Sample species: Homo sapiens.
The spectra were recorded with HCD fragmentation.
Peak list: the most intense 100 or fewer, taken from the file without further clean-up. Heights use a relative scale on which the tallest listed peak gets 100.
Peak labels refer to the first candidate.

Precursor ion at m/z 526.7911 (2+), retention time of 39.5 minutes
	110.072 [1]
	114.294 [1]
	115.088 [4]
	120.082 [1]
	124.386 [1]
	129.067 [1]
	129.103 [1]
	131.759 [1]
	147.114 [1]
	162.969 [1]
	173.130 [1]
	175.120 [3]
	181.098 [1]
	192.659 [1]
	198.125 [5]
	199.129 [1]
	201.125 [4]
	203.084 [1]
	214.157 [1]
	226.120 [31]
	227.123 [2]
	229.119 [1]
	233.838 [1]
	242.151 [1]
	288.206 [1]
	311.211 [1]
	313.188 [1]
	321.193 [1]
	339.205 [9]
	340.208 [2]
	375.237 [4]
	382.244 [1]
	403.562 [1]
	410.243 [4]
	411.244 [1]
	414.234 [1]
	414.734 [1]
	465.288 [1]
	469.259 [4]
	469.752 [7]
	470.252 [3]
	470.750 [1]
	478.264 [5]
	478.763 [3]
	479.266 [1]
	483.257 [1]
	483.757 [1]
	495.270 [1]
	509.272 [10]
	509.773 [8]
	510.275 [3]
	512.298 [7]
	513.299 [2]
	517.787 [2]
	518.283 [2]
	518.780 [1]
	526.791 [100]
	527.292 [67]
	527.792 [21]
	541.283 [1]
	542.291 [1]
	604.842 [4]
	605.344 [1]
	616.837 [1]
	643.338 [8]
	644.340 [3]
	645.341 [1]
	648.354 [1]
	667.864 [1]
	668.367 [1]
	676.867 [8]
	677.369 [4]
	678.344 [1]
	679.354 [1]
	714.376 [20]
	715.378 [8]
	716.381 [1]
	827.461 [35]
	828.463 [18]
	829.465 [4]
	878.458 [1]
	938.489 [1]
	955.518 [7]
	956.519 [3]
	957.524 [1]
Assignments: 110.072 -> Imm-H, 173.130 -> internal SI-CO, 175.120 -> y1, 198.125 -> a2, 199.129 -> a2+i, 201.125 -> internal SI, 214.157 -> internal QL-CO, 226.120 -> b2, 227.123 -> b2+i, 242.151 -> internal QL, 288.206 -> y2, 311.211 -> a3, 313.188 -> internal QLA, 321.193 -> b3-H2O, 339.205 -> b3, 340.208 -> b3+i, 375.237 -> y3, 382.244 -> a4, 410.243 -> b4, 411.244 -> b4+i, 414.234 -> y7^2, 414.734 -> y7^2+i, 469.259 -> y8-H2O^2, 469.752 -> y8-NH3^2, 470.252 -> y8-NH3^2+i, 470.750 -> y8-NH3^2+2i, 478.264 -> y8^2, 478.763 -> y8^2+i, 479.266 -> y8^2+2i, 495.270 -> y4-NH3, 512.298 -> y4, 513.299 -> y4+i, 517.787 -> p-H2O^2, 526.791 -> p^2, 527.292 -> p^2+i, 527.792 -> p^2+2i, 541.283 -> b5, 542.291 -> b5+i, 643.338 -> y5, 644.340 -> y5+i, 645.341 -> y5+2i, 678.344 -> b6, 714.376 -> y6, 715.378 -> y6+i, 716.381 -> y6+2i, 827.461 -> y7, 828.463 -> y7+i, 829.465 -> y7+2i, 878.458 -> b8, 938.489 -> y8-NH3, 955.518 -> y8, 956.519 -> y8+i, 957.524 -> y8+2i
Candidate: PQLAMHSIR
Confidence: very high
Chemical formula: C45H77N15O12S | Precursor error: +7.6 ppm | Share of listed intensity explained: 88% | Taxon: Homo sapiens | Precursor neutral mass: 1051.568 Da | Residues whose order the peaks leave open: none